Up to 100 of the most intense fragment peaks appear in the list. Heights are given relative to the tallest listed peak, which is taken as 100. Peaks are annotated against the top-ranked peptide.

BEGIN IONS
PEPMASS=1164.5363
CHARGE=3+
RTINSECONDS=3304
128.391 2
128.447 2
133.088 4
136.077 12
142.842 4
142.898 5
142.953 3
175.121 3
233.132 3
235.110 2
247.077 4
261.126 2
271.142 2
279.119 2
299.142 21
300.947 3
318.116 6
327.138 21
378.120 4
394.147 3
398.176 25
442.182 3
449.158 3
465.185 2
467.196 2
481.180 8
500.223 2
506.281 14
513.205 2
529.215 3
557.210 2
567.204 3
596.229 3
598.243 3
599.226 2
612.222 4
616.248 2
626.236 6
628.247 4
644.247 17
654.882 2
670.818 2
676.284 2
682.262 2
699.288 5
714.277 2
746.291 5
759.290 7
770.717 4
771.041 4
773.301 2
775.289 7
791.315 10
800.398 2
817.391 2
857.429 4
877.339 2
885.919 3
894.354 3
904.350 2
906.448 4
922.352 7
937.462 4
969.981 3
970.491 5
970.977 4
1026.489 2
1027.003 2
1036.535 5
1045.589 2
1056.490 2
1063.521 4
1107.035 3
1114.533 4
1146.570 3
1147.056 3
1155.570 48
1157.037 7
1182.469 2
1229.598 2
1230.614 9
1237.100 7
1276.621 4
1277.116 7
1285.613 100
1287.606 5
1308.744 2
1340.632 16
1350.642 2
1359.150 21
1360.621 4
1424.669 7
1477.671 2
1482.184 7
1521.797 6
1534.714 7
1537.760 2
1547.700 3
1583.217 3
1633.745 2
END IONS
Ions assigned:
175.12  y1 +R
506.28  y4 +IMS
1114.53  y10
1340.63  y12 +PE
670.82  y12^2
1477.67  y13 +H
1534.71  y14 +G
1633.75  y15 +V
817.39  y15^2
885.92  y16^2 +H
970.98  y18^2 +GL
1063.52  y20^2 +GQ
1107.04  y21^2 +S
1155.57  y22^2 +P
1237.10  y23^2 +Y
1285.61  y24^2 +P
1359.15  y25^2 +F
1424.67  y26^2 +M
1482.18  y27^2 +D
1547.70  y28^2 +M
1583.22  y29^2 +A
327.14  b2 +YY
398.18  b3 +A
529.22  b4 +M
644.25  b5 +D
775.29  b6 +M
922.35  b7 +F
1182.47  b9 +PY
1026.49  y19-NH3^2
1146.57  y22-H2O^2
1147.06  y22-NH3^2
1276.62  y24-H2O^2
1277.12  y24-NH3^2
1350.64  y25-NH3^2
626.24  b5-H2O
904.35  b7-H2O
299.14  a2
616.25  a5
233.13  PY-CO internal
235.11  YA internal
247.08  MD internal
261.13  PY internal
279.12  MF internal
318.12  AMD internal
378.12  MDM internal
394.15  DMF internal
449.16  AMDM internal
481.18  YAMD internal
136.08  immonium Y
Peptide: YYAMDMFPYPSGQGLHVGHPEGYTATDIMSR
Conf.: high, 99%
Formula: C156H223N39O47S3; Intensity explained: 71%; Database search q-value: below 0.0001; Order taken from the database: G12-Q13, G14-L15, P20-E21, G22-D27, I28-S30

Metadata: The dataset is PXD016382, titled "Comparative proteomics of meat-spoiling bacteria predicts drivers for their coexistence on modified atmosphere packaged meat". Conditions of this sample: material: bacterial cells; medium: meat simulation medium; time: exponential growth phase. Enzymatic digestion was performed using trypsin. Measured on Q Exactive HF-X (HCD).